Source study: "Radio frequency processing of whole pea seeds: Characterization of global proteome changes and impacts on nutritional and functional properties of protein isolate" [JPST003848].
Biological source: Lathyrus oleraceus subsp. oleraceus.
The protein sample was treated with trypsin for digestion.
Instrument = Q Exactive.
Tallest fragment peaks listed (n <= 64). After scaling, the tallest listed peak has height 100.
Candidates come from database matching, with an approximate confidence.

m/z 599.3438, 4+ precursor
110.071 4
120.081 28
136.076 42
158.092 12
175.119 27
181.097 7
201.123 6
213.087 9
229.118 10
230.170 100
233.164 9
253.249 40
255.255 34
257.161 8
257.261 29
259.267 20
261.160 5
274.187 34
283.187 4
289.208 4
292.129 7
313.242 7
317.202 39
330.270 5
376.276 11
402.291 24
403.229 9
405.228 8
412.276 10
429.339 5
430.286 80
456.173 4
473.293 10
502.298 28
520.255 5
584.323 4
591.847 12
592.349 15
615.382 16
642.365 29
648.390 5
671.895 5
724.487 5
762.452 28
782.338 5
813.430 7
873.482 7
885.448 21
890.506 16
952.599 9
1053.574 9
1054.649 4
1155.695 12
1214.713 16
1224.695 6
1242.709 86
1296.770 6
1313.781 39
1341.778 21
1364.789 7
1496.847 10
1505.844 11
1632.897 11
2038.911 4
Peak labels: 120.08 (immonium F), 136.08 (immonium Y), 158.09 (y1-NH3), 175.12 (y1), 201.12 (int. VE-CO), 213.09 (int. PD), 229.12 (int. VE), 230.17 (whole tag), 233.16 (int. FI-CO), 257.16 (y2-NH3), 261.16 (int. FI), 274.19 (y2), 289.21 (a1), 292.13 (int. YQ), 317.20 (b1), 402.29 (a2), 403.23 (y3), 412.28 (b2-H2O), 430.29 (b2), 456.17 (int. PDQD), 473.29 (int. DK(tmt)), 502.30 (y4), 615.38 (y5), 642.37 (b4), 762.45 (y6), 813.43 (int. PDQDK(tmt)), 873.48 (y7-NH3), 885.45 (b6), 890.51 (y7), 1053.57 (y8), 1214.71 (a7), 1224.70 (b7-H2O), 1242.71 (b7), 1313.78 (a8), 1341.78 (b8), 1632.90 (b10)
Peptide: (tmt)-SIPDQDK(tmt)VYQFIVEVR
P(correct): 99%
Modifications: a TMT 6/10/11-plex tag on the N-terminus and a TMT 6/10/11-plex tag on K7 | Explained intensity: 74% | Bonds covered: 13 of 15 | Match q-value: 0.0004 | Protein match: Glutathione S-transferase (KIW84_010131, A0A9D5BB42) | Species: Pisum sativum | Order not shown by the fragments: P3-D4, Q5-D6